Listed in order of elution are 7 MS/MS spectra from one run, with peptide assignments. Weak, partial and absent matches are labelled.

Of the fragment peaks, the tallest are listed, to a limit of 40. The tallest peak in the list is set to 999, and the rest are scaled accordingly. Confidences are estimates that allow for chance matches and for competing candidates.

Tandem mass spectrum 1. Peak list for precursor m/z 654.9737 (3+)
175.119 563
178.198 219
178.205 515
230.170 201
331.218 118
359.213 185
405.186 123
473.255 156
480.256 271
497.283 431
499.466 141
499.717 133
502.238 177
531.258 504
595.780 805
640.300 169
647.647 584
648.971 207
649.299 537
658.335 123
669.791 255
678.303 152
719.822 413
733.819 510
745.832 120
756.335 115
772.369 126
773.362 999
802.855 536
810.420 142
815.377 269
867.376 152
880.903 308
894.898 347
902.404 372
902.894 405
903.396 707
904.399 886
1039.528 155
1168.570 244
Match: (tmt)-ENQGDETQGQQPPQR, carrying a sodium ion in place of a proton (+21.982 Da) at an undetermined site (confidence 0.90)
Protein: Y-box-binding protein 1 (Ybx1, P62960)
Observed mass: 1961.899 Da
Ions assigned: 175.119 -> y(1)+ | 230.170 -> intact tag | 331.218 -> a(1)+ | 359.213 -> b(1)+ | 473.255 -> b(2)+ | 480.256 -> y(4)-NH3+ | 497.283 -> y(4)+ | 595.780 -> y(10)++ | 648.971 -> prec-H2O+++ | 649.299 -> prec-NH3+++ | 658.335 -> b(4)+ | 745.832 -> y(13)++ | 756.335 -> b(5)-NH3+ | 773.362 -> b(5)+ | 802.855 -> y(14)++ | 810.420 -> y(7)+ | 1039.528 -> y(9)+

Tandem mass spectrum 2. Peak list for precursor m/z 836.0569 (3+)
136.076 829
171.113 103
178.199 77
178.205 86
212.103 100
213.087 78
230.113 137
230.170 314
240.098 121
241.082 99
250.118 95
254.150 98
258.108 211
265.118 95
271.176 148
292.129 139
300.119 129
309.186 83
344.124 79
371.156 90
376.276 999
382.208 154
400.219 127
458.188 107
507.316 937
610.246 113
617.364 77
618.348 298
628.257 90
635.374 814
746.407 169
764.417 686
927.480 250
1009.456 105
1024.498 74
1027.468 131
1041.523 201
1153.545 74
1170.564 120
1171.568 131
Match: LGTQPDSASSTYQENYEQMK(tmt) (confidence 0.90)
Molecular formula: C103[13C]4H165N26[15N]O40S
Explained intensity: 89%
Protein: Methylcrotonoyl-CoA carboxylase beta chain, mitochondrial (Mccc2, Q3ULD5)
Observed mass: 2505.149 Da
Ions assigned: 136.076 -> Imm-Y | 171.113 -> b(2)+ | 212.103 -> int. TQ-H2O | 213.087 -> int. PD | 230.113 -> int. TQ | 230.170 -> intact tag | 240.098 -> int. QE-H2O | 254.150 -> b(3)-H2O+ | 258.108 -> int. QE | 265.118 -> int. TY | 292.129 -> int. YQ | 300.119 -> int. PDS | 371.156 -> int. PDSA | 376.276 -> y(1)+ | 382.208 -> b(4)-H2O+ | 400.219 -> b(4)+ | 458.188 -> int. PDSAS | 507.316 -> y(2)+ | 617.364 -> y(3)-H2O+ | 618.348 -> y(3)-NH3+ | 635.374 -> y(3)+ | 746.407 -> y(4)-H2O+ | 764.417 -> y(4)+ | 927.480 -> y(5)+ | 1024.498 -> y(6)-NH3+ | 1027.468 -> b(11)-H2O+ | 1041.523 -> y(6)+ | 1153.545 -> y(7)-NH3+ | 1170.564 -> y(7)+ | 1171.568 -> y(7)+ M+1

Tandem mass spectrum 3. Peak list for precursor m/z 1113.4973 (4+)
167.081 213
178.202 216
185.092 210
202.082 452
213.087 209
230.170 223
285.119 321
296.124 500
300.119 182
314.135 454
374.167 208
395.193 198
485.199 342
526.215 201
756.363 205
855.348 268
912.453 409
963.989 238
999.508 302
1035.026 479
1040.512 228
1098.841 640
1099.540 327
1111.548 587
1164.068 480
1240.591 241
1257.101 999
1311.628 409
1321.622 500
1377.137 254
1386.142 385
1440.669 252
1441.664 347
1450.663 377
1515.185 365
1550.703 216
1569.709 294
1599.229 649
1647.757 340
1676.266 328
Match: NSTPSEPDSGQGPPAEEEEGEEEAAK(tmt)EEAEAQGVRDHESL (confidence 0.99)
Molecular formula: C178[13C]4H281N50[15N]O79
Explained intensity: 95%
Protein: Hepatoma-derived growth factor (Hdgf, P51859)
Observed mass: 4449.960 Da
Ions assigned: 167.081 -> int. PS-H2O | 185.092 -> int. PS | 202.082 -> b(2)+ | 213.087 -> int. PD | 230.170 -> intact tag | 285.119 -> b(3)-H2O+ | 296.124 -> int. PSE-H2O | 300.119 -> int. PDS | 314.135 -> int. PSE | 395.193 -> int. PPAE | 485.199 -> int. PDSGQ | 526.215 -> int. PSEPD | 756.363 -> y(6)+ | 912.453 -> y(8)+ | 963.989 -> y(15)++ | 999.508 -> y(16)++ | 1035.026 -> y(17)++ | 1040.512 -> y(9)+ | 1098.841 -> y(28)+++ | 1099.540 -> y(18)++ | 1111.548 -> y(10)+ | 1164.068 -> y(19)++ | 1240.591 -> y(11)+ | 1257.101 -> y(21)++ | 1311.628 -> y(12)+ | 1321.622 -> y(22)++ | 1377.137 -> y(23)-H2O++ | 1386.142 -> y(23)++ | 1440.669 -> y(13)+ | 1441.664 -> y(13)+ M+1 | 1450.663 -> y(24)++ | 1515.185 -> y(25)++ | 1550.703 -> y(26)++ | 1569.709 -> y(14)+ | 1599.229 -> y(27)++ | 1647.757 -> y(28)++ | 1676.266 -> y(29)++

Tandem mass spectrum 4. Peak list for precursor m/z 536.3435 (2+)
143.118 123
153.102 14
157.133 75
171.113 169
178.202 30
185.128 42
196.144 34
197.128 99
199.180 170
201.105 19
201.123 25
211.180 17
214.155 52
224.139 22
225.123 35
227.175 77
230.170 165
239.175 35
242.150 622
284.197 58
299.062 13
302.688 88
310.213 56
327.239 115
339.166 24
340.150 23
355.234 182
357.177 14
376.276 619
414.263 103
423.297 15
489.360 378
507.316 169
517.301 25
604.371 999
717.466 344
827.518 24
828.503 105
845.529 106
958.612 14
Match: GIAIIPMK(tmt) (confidence 0.99)
Molecular formula: C47[13C]4H91N10[15N]O11S
Explained intensity: 68%
Protein: Aldehyde oxidase 3 (Aox3, G3X982)
Observed mass: 1070.672 Da
Ions assigned: 143.118 -> a(2)+ | 153.102 -> b(2)-H2O+ | 157.133 -> int. IA-CO | 171.113 -> b(2)+ | 185.128 -> int. IA | 199.180 -> int. II-CO | 214.155 -> a(3)+ | 224.139 -> b(3)-H2O+ | 227.175 -> int. II | 230.170 -> intact tag | 242.150 -> b(3)+ | 327.239 -> a(4)+ | 355.234 -> b(4)+ | 376.276 -> y(1)+ | 507.316 -> y(2)+ | 604.371 -> y(3)+

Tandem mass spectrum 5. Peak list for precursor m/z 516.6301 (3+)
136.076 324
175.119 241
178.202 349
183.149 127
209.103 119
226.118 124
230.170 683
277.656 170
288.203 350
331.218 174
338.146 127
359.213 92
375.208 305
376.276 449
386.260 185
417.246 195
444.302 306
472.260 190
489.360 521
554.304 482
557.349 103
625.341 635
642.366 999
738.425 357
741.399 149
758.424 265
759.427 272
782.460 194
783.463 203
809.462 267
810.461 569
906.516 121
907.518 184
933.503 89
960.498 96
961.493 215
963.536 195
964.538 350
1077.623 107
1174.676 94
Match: (tmt)-EP(ox)LGPALAHELR (confidence 0.70)
Observed mass: 1546.868 Da
Ions assigned: 175.119 -> y(1)+ | 209.103 -> int. AH | 226.118 -> int. GPA | 230.170 -> intact tag | 277.656 -> y(4)++ | 288.203 -> y(2)+ | 331.218 -> a(1)+ | 338.146 -> int. AHE | 359.213 -> b(1)+ | 417.246 -> y(3)+ | 472.260 -> b(2)+ | 554.304 -> y(4)+ | 557.349 -> a(3)+ | 625.341 -> y(5)+ | 642.366 -> b(4)+ | 738.425 -> y(6)+ | 782.460 -> a(6)+ | 809.462 -> y(7)+ | 810.461 -> b(6)+ | 906.516 -> y(8)+ | 963.536 -> y(9)+

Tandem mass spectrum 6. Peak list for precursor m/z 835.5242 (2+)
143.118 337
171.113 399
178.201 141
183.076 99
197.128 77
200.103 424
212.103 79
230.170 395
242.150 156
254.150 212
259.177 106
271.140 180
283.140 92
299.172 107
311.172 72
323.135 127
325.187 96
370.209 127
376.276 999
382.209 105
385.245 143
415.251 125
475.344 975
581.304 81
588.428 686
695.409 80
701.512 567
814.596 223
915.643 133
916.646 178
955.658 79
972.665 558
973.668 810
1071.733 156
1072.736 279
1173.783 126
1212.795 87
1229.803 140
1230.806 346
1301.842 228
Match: AVAQAGTVGTLLIVK(tmt) (confidence 0.99)
Molecular formula: C73[13C]4H137N18[15N]O21
Explained intensity: 66%
Protein: Triokinase/FMN cyclase (Tkfc, Q8VC30)
Observed mass: 1669.034 Da
Ions assigned: 143.118 -> a(2)+ | 171.113 -> b(2)+ | 200.103 -> int. AQ | 230.170 -> intact tag | 242.150 -> b(3)+ | 271.140 -> int. AQA | 299.172 -> int. VAQ | 370.209 -> b(4)+ | 376.276 -> y(1)+ | 385.245 -> int. GTLL | 475.344 -> y(2)+ | 581.304 -> b(7)-H2O+ | 588.428 -> y(3)+ | 701.512 -> y(4)+ | 814.596 -> y(5)+ | 915.643 -> y(6)+ | 972.665 -> y(7)+ | 1071.733 -> y(8)+ | 1229.803 -> y(10)+

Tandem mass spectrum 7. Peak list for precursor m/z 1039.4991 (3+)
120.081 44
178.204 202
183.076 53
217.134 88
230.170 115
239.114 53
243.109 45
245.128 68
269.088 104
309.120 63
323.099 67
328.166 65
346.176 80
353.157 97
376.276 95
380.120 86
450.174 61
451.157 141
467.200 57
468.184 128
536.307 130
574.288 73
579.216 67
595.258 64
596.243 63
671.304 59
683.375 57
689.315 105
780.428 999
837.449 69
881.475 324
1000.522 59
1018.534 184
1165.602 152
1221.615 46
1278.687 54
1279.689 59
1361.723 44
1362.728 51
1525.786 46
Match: QAGNNQPFTLDDVQYM(ox)IFHTPFC(cam)K(tmt) (confidence 0.85); QAGNNQP(ox)FTLDDVQYMIFHTPFC(cam)K(tmt) (confidence 0.05)
Too few site-determining ions to place the modification firmly.
Molecular formula: C137[13C]4H207N34[15N]O41S2
Explained intensity: 77%
Protein: Hydroxymethylglutaryl-CoA synthase, mitochondrial (Hmgcs2, P54869)
Observed mass: 3115.475 Da
Ions assigned under the best match: 120.081 -> Imm-F | 183.076 -> b(2)-NH3+ | 217.134 -> int. PF-CO | 230.170 -> intact tag | 239.114 -> b(3)-H2O+ | 243.109 -> int. NQ | 245.128 -> int. PF | 328.166 -> int. PFT-H2O | 346.176 -> int. PFT | 353.157 -> b(4)-H2O+ | 376.276 -> y(1)+ | 467.200 -> b(5)-H2O+ | 468.184 -> b(5)-NH3+ | 536.307 -> y(2)+ | 574.288 -> int. PFTLD | 595.258 -> b(6)-H2O+ | 596.243 -> b(6)-NH3+ | 683.375 -> y(3)+ | 689.315 -> int. PFTLDD | 780.428 -> y(4)+ | 881.475 -> y(5)+ | 1000.522 -> y(6)-H2O+ | 1018.534 -> y(6)+ | 1165.602 -> y(7)+ | 1278.687 -> y(8)+ | 1279.689 -> y(8)+ M+1 | 1361.723 -> y(9)-CH4SO+ | 1362.728 -> y(9)-CH4SO+ M+1

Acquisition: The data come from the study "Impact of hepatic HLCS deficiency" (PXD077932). The specimen is from Mus musculus. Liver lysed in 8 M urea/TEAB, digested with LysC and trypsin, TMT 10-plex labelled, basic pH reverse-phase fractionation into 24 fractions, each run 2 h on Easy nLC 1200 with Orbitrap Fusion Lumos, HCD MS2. Sample details: run type: fraction series; material: liver; genotype: Hlcs floxed; time: 24 h fasted; tmt mix: eGFP-injected control and iCre-injected Hlcs liver knockout; fraction: 7. The sample was digested using trypsin. Precursors were fragmented using HCD; instrument: Orbitrap Fusion Lumos.